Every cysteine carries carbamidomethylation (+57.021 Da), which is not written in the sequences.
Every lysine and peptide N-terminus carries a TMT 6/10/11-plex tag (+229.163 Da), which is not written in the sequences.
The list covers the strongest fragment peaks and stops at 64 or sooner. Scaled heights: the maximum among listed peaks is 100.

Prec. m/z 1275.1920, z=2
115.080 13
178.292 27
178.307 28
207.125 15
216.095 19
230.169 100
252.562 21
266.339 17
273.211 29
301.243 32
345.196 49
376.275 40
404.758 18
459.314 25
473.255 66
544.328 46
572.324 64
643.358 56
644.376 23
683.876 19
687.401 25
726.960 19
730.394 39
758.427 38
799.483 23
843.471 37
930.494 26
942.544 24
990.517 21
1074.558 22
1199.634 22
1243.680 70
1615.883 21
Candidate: DQVASLSSGVIQEALANNM[Oxidation]K
Assignment confidence: 90%
Mods: oxidation on M19
Formula: C102[13C]8H187N27[15N]2O37S
Error: +4.8 ppm
Matched intensity: 55%
Bond coverage: 9 of 19
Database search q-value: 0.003
Source protein: Microtubule-actin cross-linking factor 1, isoforms 1/2/3/4 (Macf1, Q9QXZ0)
Protein positions: 4100-4119
Protein's organism: Mus musculus
Measured neutral mass: 2548.369 Da
Order taken from the database: S8-G9, V10-M19
Matched peaks:
| m/z | ion |
|---|---|
| 230.169 | tag ion |
| 345.196 | b1 |
| 376.275 | y1 |
| 459.314 | y2-64 |
| 473.255 | b2 |
| 544.328 | a3 |
| 572.324 | b3 |
| 643.358 | b4 |
| 687.401 | y4-64 |
| 730.394 | b5 |
| 843.471 | b6 |
| 930.494 | b7 |
| 1074.558 | b9 |

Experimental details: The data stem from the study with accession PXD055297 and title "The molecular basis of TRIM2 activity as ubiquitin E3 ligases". The study covers Homo sapiens and Mus musculus. The sample: method: TMT isobaric labelling, high pH reversed-phase fractionation, nanoLC-MS/MS DDA; fraction: fraction 3. Digestion: trypsin. Dissociation method: HCD.